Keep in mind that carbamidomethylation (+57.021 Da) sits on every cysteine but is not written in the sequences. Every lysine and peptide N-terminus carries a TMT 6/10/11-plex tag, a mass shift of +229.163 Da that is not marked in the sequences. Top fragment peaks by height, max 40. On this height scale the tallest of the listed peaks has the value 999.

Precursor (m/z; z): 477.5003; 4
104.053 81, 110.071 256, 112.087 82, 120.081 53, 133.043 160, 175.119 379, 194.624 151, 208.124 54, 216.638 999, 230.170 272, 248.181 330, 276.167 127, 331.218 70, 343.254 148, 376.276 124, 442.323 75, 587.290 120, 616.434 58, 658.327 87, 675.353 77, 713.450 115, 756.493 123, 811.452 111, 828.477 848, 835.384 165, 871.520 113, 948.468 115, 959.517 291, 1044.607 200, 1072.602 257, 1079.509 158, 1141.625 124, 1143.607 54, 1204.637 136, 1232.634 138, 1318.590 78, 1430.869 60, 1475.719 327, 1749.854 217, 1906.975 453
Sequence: IVRDDMLCAGN[+0.9840]TRR
Estimated confidence: high, 99%
Error: +0.3 ppm
Intensity explained: 76%
Observed mass: 1905.972 Da
Annotation: 104.053 M immonium, 112.087 R-NH3 immonium, 133.043 C(cam) immonium, 175.119 y1, 208.124 y3-NH3++, 216.638 y3++, 230.170 intact tag, 331.218 y2, 343.254 b1, 442.323 b2, 587.290 y5-NH3, 658.327 y6-NH3, 675.353 y6, 713.450 b4, 811.452 b5-NH3, 828.477 b5, 835.384 y7, 948.468 y8, 959.517 b6, 1044.607 a7, 1072.602 b7, 1079.509 y9, 1204.637 a8, 1232.634 b8, 1475.719 b11, 1906.975 prec

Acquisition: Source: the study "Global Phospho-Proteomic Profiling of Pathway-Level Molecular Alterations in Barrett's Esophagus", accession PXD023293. Origin (species): Homo sapiens. The sample: material: esophageal biopsy; multiplexed: Barrett's esophagus, paired adjacent normal and non-Barrett's control biopsies. The peptides result from digestion with trypsin. MS/MS acquired on Q Exactive HF-X. Charge deconvolution was applied to those fragments whose charge was readable.